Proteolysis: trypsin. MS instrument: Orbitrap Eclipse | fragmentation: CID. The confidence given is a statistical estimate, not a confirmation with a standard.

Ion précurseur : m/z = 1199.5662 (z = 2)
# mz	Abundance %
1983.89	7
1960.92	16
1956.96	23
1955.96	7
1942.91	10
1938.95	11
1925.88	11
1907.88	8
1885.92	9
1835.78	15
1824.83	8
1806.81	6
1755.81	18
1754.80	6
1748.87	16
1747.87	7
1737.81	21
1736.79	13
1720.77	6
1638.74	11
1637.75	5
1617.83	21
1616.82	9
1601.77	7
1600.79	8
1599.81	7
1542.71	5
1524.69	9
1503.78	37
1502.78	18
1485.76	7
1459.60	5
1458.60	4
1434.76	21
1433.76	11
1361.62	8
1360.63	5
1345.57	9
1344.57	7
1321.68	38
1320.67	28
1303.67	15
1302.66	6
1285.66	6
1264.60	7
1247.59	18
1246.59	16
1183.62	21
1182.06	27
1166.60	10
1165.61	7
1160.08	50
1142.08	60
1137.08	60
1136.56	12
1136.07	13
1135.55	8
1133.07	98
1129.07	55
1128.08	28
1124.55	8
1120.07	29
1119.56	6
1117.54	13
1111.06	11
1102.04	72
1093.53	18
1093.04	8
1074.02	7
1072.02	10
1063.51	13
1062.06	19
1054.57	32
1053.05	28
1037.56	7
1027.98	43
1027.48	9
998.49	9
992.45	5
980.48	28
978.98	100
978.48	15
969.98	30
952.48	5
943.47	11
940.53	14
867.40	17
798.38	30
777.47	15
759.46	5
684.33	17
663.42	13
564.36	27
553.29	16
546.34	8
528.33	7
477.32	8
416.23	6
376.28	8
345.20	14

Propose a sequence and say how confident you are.
  [TMT6plex]-DAHMNS[Phospho]LHENYNVSTK[TMT6plex] (99%)

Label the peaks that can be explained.
mz,ion
376.28,y1
477.32,y2
564.36,y3
663.42,y4
777.47,y5
940.53,y6
1054.57,y7
1183.62,y8
1320.67,y9
1433.76,y10
1027.48,y15²⁺
345.20,b1
416.23,b2
553.29,b3
684.33,b4
798.38,b5
1344.57,b9
1458.60,b10
546.34,y3-H2O
759.46,y5-H2O
1165.61,y8-H2O
1302.66,y9-H2O
1502.78,y11-H3PO4
1616.82,y12-H3PO4
1747.87,y13-H3PO4
1955.96,y15-H3PO4
978.48,y15-H3PO4²⁺
867.40,b6-H3PO4
980.48,b7-H3PO4
1117.54,b8-H3PO4
1246.59,b9-H3PO4
1360.63,b10-H3PO4
1637.75,b12-H3PO4
1736.79,b13-H3PO4
1166.60,y8-H2O M+1
1247.59,b9-H3PO4 M+1
1321.68,y9 M+1
1345.57,b9 M+1
1361.62,b10-H3PO4 M+1
1459.60,b10 M+1